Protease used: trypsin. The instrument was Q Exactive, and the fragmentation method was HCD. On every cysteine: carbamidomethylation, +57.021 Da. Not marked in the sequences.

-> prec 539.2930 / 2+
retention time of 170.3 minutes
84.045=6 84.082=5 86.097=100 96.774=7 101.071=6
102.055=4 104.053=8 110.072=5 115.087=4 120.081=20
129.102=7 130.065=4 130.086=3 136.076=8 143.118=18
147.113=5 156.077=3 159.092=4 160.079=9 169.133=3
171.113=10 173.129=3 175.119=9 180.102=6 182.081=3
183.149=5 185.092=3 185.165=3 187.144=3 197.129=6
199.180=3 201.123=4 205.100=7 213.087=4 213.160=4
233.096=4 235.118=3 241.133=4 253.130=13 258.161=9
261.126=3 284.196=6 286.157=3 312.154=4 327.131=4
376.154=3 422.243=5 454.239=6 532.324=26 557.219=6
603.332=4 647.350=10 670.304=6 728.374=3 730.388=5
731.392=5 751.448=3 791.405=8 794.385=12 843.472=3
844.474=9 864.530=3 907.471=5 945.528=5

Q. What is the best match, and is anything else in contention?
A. GLLM(+15.99)DPLFR
Match confidence: 98%
Other candidates: none in contention

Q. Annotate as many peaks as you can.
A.
- imm(L/I), 86.10
- imm(M), 104.05
- imm(F), 120.08
- a2, 143.12
- b2, 171.11
- y1, 175.12
- int(DP-28), 185.09
- int(DP), 213.09
- int(LM(+15.99)), 261.13
- b3, 284.20
- int(LM(+15.99)D), 376.15
- y7^2, 454.24
- y4, 532.32
- y5, 647.35
- y6-64, 730.39
- y6, 794.39
- y7-64, 843.47
- y7, 907.47